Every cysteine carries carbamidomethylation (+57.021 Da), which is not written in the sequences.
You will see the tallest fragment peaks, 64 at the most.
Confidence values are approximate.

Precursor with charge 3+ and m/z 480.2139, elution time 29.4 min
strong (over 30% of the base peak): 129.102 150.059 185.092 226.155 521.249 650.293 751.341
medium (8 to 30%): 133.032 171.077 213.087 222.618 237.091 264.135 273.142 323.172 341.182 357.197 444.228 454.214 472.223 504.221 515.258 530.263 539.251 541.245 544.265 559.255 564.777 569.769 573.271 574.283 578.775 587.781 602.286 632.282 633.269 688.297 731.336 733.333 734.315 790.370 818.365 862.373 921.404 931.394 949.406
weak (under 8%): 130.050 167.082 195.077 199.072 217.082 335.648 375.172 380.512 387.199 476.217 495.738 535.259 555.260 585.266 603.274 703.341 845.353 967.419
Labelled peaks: 150.059: y(1), 185.092: a(2), 195.077: b(2)-H2O, 199.072: int. SE-H2O, 213.087: b(2), 217.082: int. SE, 226.155: int. PK, 237.091: y(2), 323.172: b(3)-H2O, 335.648: b(6)-H2O++, 341.182: b(3), 357.197: int. PKM, 387.199: int. TER, 444.228: a(4), 454.214: b(4)-H2O, 472.223: b(4), 476.217: int. KMSE, 504.221: y(4)-NH3, 515.258: int. TERQ, 521.249: y(4), 541.245: b(5)-H2O, 559.255: b(5), 573.271: int. PKMSE, 632.282: y(5)-H2O, 633.269: y(5)-NH3, 650.293: y(5), 688.297: b(6), 733.333: y(6)-H2O, 734.315: y(6)-NH3, 751.341: y(6), 862.373: y(7)-H2O, 949.406: y(8)-H2O, 967.419: y(8)
Matches: {"DPKMSETERQSM": "99%"}
PTMs: none
Formula: C56H95N17O23S2
Error: -2.0 ppm
Matched intensity: 62%
Backbone bonds with an ion: 9 of 11
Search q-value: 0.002
Residues whose order the peaks leave open: D1-P2, R9-Q10

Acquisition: The protein sample was treated with Asp-N for digestion. Run on Orbitrap Exploris 480, fragmented with HCD.